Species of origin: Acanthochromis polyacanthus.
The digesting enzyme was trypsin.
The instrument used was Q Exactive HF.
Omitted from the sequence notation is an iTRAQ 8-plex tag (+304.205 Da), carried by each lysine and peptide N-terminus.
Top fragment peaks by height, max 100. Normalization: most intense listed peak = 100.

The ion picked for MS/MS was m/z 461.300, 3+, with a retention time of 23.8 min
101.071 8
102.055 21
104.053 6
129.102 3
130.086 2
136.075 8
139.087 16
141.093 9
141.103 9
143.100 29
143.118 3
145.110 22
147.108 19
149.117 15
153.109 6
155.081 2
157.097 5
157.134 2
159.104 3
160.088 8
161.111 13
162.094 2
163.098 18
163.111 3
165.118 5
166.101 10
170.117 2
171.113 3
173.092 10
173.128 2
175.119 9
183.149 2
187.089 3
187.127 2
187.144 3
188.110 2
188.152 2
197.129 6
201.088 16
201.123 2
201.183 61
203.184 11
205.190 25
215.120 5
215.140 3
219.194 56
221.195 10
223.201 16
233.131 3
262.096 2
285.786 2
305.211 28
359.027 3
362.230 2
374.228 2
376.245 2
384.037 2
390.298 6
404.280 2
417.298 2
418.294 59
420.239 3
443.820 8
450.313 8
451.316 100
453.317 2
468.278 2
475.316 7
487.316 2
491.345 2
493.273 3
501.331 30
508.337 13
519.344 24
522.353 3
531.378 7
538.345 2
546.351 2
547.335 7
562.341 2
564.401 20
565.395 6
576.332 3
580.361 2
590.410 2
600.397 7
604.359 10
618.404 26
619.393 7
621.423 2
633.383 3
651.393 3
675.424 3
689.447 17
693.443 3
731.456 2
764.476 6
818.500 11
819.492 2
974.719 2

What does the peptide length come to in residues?
7 residues long.

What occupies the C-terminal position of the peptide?
It is lysine (K).

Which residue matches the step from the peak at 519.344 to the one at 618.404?
Delta = 99.060; match: valine (V) (residue mass 99.068).

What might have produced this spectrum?
LTVAELK
Confidence: very high
Other possibilities: none found

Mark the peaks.
imm E (102.055) | intact tag (305.211) | y4-NH3^2+ (374.228) | a1 (390.298) | b1 (418.294) | y1 (451.316) | a2 (491.345) | b2-H2O (501.331) | b2 (519.344) | y2 (564.401) | a3 (590.410) | b3-H2O (600.397) | b3 (618.404) | y3-H2O (675.424) | b4 (689.447) | y3 (693.443) | y4 (764.476)

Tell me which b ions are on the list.
b1, b2, b3 and b4.

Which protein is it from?
Splicing factor 3b, subunit 2 (A0A3Q1GWK7), residues 457 to 463.

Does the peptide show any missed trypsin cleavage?
No, none.